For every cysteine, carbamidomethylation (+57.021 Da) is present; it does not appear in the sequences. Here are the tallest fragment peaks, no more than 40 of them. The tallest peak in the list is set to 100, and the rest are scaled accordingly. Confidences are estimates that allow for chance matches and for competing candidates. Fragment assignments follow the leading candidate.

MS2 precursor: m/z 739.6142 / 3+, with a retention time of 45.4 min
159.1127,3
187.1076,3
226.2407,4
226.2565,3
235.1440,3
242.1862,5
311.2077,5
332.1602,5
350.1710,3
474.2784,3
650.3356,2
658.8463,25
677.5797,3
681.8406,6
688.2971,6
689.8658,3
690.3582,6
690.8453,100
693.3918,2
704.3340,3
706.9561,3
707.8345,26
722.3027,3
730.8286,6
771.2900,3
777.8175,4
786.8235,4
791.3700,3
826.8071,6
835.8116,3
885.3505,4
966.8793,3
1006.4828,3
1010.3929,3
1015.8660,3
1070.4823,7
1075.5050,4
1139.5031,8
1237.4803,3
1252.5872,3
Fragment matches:
474.2784 y4
704.3340 y6 +DD
1015.8660 y16++
677.5797 y16+++
187.1076 b2 +VS
350.1710 b3 +Y
771.2900 y13-H3PO4++
835.8116 y14-H3PO4++
885.3505 y15-H3PO4++
966.8793 y16-H3PO4++
1010.3929 y17-H3PO4++
332.1602 b3-H2O
159.1127 a2
706.9561 prec-H3PO4+++
Best match: VSYVES[+79.9663]EDS[+79.9663]EDIDDGKNR (0.90)
Modifications: phosphorylation on S6 and phosphorylation on S9; Chemical formula: C83H131N23O44P2; Calculated monoisotopic mass: 2215.8195 Da; Mass error: +0.6 ppm; Explained intensity: 15%; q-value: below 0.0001; Neutral mass: 2215.821 Da; Order not fixed by the main ion series: V1-S2, V4-I12, G15-R18

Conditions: The sample was sourced from Arabidopsis thaliana. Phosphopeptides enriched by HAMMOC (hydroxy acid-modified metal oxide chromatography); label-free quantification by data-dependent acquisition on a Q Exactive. The sample: strain: Col-0; genotype: wild type; material: root; treatment: abscisic acid (ABA); dose: 50 µM; time: 0 min; extract: phosphopeptide enrichment (HAMMOC). Peptides were generated by digestion with trypsin. The instrument in this experiment was Q Exactive; ions were fragmented by HCD.